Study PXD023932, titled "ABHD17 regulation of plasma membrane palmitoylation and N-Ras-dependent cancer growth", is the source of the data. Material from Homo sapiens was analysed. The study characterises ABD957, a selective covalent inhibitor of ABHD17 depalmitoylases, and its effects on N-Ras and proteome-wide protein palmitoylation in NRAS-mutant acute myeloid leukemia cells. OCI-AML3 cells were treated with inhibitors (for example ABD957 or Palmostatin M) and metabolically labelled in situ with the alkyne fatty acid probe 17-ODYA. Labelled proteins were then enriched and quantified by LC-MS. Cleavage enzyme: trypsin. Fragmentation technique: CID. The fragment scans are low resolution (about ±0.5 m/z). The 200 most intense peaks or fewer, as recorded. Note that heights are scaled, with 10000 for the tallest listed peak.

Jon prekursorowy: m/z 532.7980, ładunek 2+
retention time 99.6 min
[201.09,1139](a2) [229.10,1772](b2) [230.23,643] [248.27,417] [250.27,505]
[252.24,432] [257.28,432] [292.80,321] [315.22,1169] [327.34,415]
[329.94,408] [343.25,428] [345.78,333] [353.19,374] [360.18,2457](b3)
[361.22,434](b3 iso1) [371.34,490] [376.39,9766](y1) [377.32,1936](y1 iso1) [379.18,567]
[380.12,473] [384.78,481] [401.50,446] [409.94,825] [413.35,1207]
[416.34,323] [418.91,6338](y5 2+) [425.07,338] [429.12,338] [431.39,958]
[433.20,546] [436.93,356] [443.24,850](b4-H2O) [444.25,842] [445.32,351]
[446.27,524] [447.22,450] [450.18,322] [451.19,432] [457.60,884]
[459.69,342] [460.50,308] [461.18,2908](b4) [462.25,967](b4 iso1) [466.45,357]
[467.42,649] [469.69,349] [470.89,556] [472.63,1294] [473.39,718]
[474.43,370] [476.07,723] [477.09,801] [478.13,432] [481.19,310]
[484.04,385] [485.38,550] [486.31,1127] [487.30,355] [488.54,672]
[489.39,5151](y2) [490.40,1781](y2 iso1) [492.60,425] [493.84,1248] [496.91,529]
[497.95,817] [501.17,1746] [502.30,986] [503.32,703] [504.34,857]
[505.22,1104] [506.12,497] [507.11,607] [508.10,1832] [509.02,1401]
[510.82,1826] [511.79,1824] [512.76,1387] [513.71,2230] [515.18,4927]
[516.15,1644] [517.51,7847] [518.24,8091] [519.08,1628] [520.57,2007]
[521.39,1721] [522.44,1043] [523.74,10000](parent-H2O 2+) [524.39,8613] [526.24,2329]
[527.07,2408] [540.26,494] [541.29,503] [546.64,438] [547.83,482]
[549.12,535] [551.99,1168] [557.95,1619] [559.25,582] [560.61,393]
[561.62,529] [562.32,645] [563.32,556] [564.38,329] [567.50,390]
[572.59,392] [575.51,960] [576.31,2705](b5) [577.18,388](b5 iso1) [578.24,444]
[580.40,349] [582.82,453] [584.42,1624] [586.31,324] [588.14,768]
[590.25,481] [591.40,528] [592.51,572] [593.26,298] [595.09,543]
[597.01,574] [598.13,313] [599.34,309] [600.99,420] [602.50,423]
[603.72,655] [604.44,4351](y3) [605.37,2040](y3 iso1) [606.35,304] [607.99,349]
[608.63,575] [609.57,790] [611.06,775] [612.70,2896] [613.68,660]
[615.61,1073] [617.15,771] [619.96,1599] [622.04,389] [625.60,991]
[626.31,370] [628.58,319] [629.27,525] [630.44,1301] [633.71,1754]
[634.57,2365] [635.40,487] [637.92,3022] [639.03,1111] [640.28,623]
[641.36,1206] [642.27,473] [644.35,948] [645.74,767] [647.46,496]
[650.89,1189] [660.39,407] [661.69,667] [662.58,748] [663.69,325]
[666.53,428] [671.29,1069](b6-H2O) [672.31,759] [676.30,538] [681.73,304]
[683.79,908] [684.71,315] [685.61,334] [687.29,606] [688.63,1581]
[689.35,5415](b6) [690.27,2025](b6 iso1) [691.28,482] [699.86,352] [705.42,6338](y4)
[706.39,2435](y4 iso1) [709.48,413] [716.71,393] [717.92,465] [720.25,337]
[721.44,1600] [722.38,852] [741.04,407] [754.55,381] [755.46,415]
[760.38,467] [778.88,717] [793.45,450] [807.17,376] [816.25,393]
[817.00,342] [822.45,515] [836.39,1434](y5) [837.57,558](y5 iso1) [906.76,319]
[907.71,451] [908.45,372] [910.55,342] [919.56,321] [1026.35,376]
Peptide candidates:
#1 DLMTDLK(tmt)	0.95
Mass error: +2.6 ppm; Intensity explained: 32%; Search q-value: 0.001; Protein: Annexin A6 (ANXA6, P08133); Position in protein: 412-418; Species: Homo sapiens; Neutral mass: 1063.581 Da